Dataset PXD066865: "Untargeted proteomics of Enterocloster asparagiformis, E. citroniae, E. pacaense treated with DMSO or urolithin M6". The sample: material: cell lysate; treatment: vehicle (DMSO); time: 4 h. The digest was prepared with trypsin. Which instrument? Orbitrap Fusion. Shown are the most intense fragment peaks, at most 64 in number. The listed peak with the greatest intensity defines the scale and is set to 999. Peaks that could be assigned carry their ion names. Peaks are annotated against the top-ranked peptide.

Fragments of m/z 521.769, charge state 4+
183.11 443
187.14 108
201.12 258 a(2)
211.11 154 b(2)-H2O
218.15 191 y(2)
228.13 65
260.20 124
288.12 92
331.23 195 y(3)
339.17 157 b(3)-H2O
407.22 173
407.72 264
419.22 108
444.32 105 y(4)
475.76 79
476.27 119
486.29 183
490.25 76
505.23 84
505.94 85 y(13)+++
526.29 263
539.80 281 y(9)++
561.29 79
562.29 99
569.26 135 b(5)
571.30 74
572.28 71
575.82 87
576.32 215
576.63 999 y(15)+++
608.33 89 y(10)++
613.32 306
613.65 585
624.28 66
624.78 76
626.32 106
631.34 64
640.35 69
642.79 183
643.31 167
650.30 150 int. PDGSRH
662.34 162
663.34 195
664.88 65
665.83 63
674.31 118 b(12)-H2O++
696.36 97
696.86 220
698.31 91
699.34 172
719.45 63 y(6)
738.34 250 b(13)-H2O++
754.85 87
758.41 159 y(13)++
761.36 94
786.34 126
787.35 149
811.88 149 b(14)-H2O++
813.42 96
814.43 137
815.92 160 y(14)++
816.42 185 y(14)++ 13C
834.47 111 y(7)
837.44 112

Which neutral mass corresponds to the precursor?
The neutral mass is 2083.047 Da, from (m/z − 1.00728) × 4.

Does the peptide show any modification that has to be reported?
None to report.

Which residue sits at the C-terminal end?
The residue is lysine (K).

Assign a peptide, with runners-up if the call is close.
1. EVQPDGSRHPFDQFIIAK (99%)

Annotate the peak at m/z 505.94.
Identity of m/z 505.94: y(13)+++ - the last 13 residues (GSRHPFDQFIIAK), charge 3+.

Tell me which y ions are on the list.
y2, y3, y4, y6, y7, y9, y10, y13, y14 and y15.

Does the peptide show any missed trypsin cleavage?
Cleavage did not occur after R8; the total is 1.